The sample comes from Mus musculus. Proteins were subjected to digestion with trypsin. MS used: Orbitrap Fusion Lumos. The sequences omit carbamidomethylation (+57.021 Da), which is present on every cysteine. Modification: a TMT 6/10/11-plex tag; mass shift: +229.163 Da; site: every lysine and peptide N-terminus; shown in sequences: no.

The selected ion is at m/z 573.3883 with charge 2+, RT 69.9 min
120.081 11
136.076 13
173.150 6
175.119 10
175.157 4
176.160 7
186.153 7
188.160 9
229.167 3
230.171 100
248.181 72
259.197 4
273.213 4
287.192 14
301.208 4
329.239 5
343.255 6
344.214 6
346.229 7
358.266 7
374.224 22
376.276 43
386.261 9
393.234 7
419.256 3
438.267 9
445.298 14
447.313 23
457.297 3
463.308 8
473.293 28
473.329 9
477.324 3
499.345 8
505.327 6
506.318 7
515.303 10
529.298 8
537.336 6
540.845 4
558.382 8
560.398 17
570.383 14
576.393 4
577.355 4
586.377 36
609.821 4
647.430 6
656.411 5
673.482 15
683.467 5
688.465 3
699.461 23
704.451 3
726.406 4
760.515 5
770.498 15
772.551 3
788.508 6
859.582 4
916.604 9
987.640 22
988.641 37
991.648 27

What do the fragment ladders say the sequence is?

Precursor (2+) at m/z 573.3883: neutral mass 1144.762 Da.

y-ion ladder, read starting at the C-terminus, from H2O plus a proton (19.018):
y1 376.276: +357.258 = K(+229.16)
y2 463.308: +87.032 = S
y3 576.393: +113.085 = L/I
y4 647.430: +71.037 = A
y5 760.515: +113.085 = L/I
y6 859.582: +99.067 = V
Whole peptide (MH+) minus the last y ion: 286.19 = G with the terminal +229.16

The b ions, taken from the N-terminus, build up from a proton (1.007):
b1 287.192: +286.185 = G with the terminal +229.16
b2 386.261: +99.069 = V
b3 499.345: +113.084 = L/I
b4 570.383: +71.038 = A
b5 683.467: +113.084 = L/I
b6 770.498: +87.031 = S
Going from the last b ion to the whole peptide (MH+ minus water): 357.26 = K(+229.16)

The spectrum matches GVIAISK, whose calculated mass is 1144.759 Da. Telling L from I takes more than these masses.

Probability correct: 95%
Peaks accounted for: 230.17 is intact tag, 259.20 is a1, 287.19 is b1, 358.27 is a2, 376.28 is y1, 386.26 is b2, 445.30 is y2-H2O, 463.31 is y2, 499.35 is b3, 558.38 is y3-H2O, 570.38 is b4, 576.39 is y3, 647.43 is y4, 683.47 is b5, 760.52 is y5, 770.50 is b6, 859.58 is y6
Probably mixed in: GSVLLAK, 2+, precursor 573.39. Ions: 374.22 is b2, 447.31 is y2, 473.29 is b3, 560.40 is y3, 586.38 is b4, 673.48 is y4, 699.46 is b5, 772.55 is y5